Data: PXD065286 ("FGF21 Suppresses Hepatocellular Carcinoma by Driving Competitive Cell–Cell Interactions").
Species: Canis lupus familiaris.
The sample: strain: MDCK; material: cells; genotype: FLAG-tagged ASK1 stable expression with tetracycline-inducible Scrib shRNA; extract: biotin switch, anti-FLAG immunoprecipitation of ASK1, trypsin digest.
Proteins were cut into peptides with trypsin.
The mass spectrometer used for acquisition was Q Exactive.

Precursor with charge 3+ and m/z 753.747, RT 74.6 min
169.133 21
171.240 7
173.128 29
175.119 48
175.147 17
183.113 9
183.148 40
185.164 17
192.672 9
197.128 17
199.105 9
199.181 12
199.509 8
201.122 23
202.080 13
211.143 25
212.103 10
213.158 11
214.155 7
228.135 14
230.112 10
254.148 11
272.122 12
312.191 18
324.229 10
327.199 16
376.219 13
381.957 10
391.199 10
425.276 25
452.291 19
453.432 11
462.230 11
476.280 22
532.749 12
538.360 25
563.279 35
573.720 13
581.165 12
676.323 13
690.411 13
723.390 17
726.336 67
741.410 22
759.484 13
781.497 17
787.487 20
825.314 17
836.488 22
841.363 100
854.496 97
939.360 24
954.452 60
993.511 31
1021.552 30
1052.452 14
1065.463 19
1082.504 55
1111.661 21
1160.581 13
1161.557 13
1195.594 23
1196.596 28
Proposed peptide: IPTLLSTQPLLQLDYTATDR
Certainty: confident
Formula: C101H167N25O33
Theoretical neutral mass: 2258.2158 Da
Cleavages seen: 13 of 19
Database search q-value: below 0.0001
Neutral mass: 2258.219 Da
Residues whose order the peaks leave open: I1-P2, S6-Q8, P9-L10, A17-D19
Labelled peaks:
169.133 21 none
171.240 7 none
173.128 29 int(LS-CO)
175.119 48 y1
175.147 17 none
183.113 9 int(LS-H2O)
183.148 40 a2
185.164 17 none
192.672 9 none
197.128 17 none
199.105 9 int(PT)
199.181 12 none
199.509 8 none
201.122 23 int(LS)
202.080 13 none
211.143 25 b2
212.103 10 int(TQ-H2O)
213.158 11 none
214.155 7 none
228.135 14 none
230.112 10 int(TQ)
254.148 11 none
272.122 12 none
312.191 18 b3
324.229 10 int(PLL)
327.199 16 none
376.219 13 none
381.957 10 none
391.199 10 none
425.276 25 b4
452.291 19 none
453.432 11 none
462.230 11 y4
476.280 22 none
532.749 12 y9-H2O(2+)
538.360 25 b5
563.279 35 y5
573.720 13 none
581.165 12 none
676.323 13 none
690.411 13 none
723.390 17 none
726.336 67 y6
741.410 22 none
759.484 13 none
781.497 17 none
787.487 20 none
825.314 17 none
836.488 22 b8-H2O
841.363 100 y7
854.496 97 b8
939.360 24 none
954.452 60 y8
993.511 31 none
1021.552 30 none
1052.452 14 none
1065.463 19 none
1082.504 55 y9
1111.661 21 none
1160.581 13 none
1161.557 13 none
1195.594 23 y10
1196.596 28 y10+i